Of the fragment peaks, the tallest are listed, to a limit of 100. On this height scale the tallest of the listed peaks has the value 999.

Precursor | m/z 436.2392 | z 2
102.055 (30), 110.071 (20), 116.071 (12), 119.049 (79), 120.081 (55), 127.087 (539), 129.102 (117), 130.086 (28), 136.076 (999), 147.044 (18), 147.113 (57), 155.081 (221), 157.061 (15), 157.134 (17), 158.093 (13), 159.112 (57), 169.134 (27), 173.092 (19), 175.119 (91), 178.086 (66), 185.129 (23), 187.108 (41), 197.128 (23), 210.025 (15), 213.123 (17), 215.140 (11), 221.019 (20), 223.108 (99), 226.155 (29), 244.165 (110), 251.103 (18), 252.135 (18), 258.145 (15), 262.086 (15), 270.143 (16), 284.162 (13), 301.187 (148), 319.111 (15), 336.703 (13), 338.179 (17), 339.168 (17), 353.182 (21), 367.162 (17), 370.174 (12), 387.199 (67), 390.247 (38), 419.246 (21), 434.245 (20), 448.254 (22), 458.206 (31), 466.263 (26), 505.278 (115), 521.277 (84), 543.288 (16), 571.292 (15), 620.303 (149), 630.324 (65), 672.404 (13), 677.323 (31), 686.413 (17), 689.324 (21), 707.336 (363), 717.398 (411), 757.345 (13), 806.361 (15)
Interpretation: GPPVSC(+71.04)IK (prob. 0.65); else none of these (prob. 0.35)
Neutral mass: 870.464 Da
Marked peaks:
  127.087 a2
  129.102 y1-H2O
  130.086 y1-NH3
  147.113 y1
  155.081 b2
  252.135 b3
  284.162 int. PVS
  434.245 y3
  458.206 int. PVSC(+71.04)
  521.277 y4
  571.292 int. PVSC(+71.04)I
  717.398 y6

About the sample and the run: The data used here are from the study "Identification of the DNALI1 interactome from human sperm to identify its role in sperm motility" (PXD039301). The sample originates from Homo sapiens. Sample details: material: sperm; treatment: IgG control immunoprecipitation; extract: immunoprecipitate, in-gel digest. Peptides were generated by digestion with trypsin. Instrument: Orbitrap Fusion. The software merged each recognised isotope cluster into one peak at charge 1.